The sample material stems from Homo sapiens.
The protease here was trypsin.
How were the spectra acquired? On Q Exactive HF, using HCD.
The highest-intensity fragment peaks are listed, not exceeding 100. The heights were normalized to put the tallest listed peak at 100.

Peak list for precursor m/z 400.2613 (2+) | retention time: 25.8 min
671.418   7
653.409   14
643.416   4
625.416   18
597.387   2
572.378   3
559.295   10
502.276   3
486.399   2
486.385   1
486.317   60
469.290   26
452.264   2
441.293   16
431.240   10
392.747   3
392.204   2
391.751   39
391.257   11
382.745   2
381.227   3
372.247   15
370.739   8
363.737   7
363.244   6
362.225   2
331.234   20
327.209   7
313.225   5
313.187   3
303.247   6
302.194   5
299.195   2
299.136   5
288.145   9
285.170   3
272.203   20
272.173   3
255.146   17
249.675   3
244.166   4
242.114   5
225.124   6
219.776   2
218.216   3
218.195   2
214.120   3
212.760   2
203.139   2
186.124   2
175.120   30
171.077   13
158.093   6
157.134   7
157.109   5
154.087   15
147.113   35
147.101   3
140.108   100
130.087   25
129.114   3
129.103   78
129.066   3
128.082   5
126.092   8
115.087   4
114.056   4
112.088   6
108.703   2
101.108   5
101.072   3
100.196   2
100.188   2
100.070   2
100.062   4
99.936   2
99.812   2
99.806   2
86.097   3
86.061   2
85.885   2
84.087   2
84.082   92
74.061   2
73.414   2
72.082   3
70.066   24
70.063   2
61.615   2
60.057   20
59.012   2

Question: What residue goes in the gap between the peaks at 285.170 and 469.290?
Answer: Taking the difference yields 184.120, in agreement with lysine (K) with propionylation, residue mass 184.121.

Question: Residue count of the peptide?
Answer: 7 residues.

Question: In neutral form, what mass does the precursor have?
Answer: 798.508 Da, which is the difference m/z − 1.00728 multiplied by 2.

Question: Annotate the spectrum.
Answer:
147.113,y1 +K
331.234,y3 +AI
643.416,y6 +GAK(prop)
285.170,b3 +RGA
469.290,b4 +K(prop)
653.409,b6 +AI
327.209,b6^2
129.103,y1-H2O
130.087,y1-NH3
313.225,y3-H2O
452.264,b4-NH3
129.114,a1
441.293,a4
625.416,a6
391.257,precursor-H2O^2
391.751,precursor-NH3^2
313.187,internal-GAK(prop)
84.082,imm. K-NH3
86.097,imm. L/I
101.108,imm. K
112.088,imm. R-NH3

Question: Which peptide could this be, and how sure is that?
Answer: RGAK(prop)AIK - highly likely, 85% / something else - less likely, 15%

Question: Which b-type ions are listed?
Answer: b3, b4 and b6.